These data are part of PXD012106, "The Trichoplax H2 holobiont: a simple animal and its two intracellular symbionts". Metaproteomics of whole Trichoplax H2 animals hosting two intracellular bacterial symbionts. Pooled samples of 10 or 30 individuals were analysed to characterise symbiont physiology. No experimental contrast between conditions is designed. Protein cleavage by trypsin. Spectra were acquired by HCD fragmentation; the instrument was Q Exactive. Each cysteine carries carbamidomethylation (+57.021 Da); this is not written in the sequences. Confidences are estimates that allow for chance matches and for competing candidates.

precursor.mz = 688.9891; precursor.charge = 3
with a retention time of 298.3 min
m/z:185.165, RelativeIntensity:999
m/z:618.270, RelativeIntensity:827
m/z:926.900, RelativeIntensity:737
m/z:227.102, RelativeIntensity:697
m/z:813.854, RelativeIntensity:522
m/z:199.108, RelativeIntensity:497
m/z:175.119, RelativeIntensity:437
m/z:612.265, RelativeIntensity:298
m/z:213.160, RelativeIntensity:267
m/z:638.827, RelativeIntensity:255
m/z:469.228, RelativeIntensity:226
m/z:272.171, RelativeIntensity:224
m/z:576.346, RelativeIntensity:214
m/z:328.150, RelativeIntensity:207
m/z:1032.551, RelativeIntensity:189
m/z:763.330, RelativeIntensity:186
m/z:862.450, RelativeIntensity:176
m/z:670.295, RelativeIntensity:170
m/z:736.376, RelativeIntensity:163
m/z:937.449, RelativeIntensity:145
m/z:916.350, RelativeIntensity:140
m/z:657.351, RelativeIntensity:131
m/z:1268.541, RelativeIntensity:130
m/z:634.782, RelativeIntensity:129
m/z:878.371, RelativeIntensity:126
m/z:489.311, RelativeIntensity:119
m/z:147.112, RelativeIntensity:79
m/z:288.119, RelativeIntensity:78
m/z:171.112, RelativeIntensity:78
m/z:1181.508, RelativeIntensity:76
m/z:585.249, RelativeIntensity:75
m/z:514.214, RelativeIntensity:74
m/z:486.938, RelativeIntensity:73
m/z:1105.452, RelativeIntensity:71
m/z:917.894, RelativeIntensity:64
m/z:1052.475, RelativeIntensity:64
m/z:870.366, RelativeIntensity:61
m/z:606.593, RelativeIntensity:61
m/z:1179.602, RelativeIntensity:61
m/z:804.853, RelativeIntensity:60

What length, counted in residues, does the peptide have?
Residue count: 19.

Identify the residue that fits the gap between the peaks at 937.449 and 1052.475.
Difference 115.026, in line with aspartate (D) (residue mass 115.027).

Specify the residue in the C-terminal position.
R (arginine).

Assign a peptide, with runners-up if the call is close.
VIPETGEASEDSNCSSVKR [99%]

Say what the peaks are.
175.119 -> y1, 489.311 -> y4, 576.346 -> y5, 736.376 -> y6, 937.449 -> y8, 469.228 -> y8++, 1052.475 -> y9, 1181.508 -> y10, 1268.541 -> y11, 634.782 -> y11++, 670.295 -> y12++, 763.330 -> y14++, 813.854 -> y15++, 878.371 -> y16++, 926.900 -> y17++, 618.270 -> y17+++, 213.160 -> b2, 804.853 -> y15-H2O++, 917.894 -> y17-H2O++, 185.165 -> a2, 199.108 -> PE-CO internal, 227.102 -> PE internal, 288.119 -> ETG internal, 328.150 -> PET internal, 514.214 -> PETGE internal, 585.249 -> PETGEA internal